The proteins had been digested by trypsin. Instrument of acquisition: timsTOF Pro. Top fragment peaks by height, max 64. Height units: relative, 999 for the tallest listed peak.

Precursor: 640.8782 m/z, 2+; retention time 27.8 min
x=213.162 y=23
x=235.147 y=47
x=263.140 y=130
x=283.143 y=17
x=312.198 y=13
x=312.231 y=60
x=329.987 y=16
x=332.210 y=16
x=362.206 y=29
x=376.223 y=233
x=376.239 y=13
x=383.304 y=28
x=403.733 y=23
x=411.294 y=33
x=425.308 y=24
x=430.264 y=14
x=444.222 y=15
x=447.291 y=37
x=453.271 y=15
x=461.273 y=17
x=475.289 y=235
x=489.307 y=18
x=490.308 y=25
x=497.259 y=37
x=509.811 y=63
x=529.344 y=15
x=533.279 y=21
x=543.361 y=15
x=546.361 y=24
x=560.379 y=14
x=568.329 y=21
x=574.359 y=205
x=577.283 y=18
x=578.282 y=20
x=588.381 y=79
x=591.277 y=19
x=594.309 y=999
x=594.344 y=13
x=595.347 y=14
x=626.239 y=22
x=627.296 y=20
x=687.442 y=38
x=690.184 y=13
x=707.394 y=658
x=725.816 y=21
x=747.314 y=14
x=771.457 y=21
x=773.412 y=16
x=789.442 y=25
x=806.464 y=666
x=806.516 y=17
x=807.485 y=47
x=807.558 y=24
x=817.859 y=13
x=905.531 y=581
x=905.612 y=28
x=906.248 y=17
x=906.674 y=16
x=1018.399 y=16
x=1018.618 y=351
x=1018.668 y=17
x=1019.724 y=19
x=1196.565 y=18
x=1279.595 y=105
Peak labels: 497.259 [y4], 594.309 [y5 +P], 707.394 [y6 +L], 806.464 [y7 +V], 403.733 [y7++], 905.531 [y8 +V], 453.271 [y8++], 1018.618 [y9 +I], 509.811 [y9++], 263.140 [b2 +YV], 376.223 [b3 +I], 475.289 [b4 +V], 574.359 [b5 +V], 687.442 [b6 +L], 577.283 [y5-NH3], 789.442 [y7-NH3], 235.147 [a2], 546.361 [a5], 411.294 [internal VIVV]
Best hit: YVIVVLPGQHR (prob. 0.99)
Mods: none
Cleavages seen: 6 of 10
Order not fixed by the main ion series: Y1-V2, G8-R11